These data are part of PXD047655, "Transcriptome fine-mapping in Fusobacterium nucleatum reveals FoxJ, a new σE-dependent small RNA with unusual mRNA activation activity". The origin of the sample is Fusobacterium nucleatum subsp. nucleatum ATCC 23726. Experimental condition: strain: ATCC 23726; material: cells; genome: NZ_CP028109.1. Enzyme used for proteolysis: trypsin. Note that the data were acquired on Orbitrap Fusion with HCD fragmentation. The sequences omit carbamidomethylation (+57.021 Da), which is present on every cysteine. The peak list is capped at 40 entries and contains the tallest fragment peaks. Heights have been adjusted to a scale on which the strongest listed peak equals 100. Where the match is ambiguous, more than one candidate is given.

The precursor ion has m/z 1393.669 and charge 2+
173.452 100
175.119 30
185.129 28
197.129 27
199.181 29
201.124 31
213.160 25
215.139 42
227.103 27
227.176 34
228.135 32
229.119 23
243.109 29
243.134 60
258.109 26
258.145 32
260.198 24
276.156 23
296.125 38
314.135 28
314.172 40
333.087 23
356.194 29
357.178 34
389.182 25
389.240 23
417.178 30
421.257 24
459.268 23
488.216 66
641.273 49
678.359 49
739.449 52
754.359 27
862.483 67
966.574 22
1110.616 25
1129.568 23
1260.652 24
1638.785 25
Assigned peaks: 175.119: y1, 213.160: b2, 421.257: y3, 678.359: y6, 862.483: y8, 1638.785: y15
Call: IVENDMYVLASETCALDAIGAEFVR (very likely, 90%)
Elemental formula: C121H192N30O41S2
Monoisotopic mass: 2785.3303 Da
Explained intensity: 16%
Protein's organism: Fusobacterium nucleatum